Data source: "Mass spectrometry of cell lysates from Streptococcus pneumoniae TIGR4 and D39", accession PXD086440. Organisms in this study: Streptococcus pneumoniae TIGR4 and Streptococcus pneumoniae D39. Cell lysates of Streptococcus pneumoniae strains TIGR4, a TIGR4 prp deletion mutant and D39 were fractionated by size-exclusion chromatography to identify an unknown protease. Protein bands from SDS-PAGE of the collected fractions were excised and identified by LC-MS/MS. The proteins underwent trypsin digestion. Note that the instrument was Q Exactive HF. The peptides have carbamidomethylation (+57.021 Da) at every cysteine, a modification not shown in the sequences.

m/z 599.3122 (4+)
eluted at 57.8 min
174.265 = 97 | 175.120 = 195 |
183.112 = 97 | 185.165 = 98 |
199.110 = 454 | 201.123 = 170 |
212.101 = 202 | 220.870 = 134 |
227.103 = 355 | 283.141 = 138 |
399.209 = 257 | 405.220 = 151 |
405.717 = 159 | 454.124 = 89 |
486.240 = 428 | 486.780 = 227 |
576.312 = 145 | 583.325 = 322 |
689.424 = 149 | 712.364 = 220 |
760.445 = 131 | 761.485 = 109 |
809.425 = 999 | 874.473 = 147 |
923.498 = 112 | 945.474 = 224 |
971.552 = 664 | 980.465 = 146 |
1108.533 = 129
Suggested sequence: VTVDKDSTVIVEGAGNPEAISHR - highly likely, 90%
Calculated mass: 2393.2187 Da
Bonds covered: 8 of 22
From protein: Chaperonin GroEL (groEL, Q04IQ3)
Position in protein: 321-343
Precursor neutral mass: 2393.220 Da
Marked peaks: 175.120: y1; 399.209: y3; 583.325: y5; 712.364: y6; 809.425: y7; 405.220: y7++; 1108.533: y11; 201.123: b2; 945.474: b9; 183.112: b2-H2O; 212.101: internal-NP; 227.103: internal-PE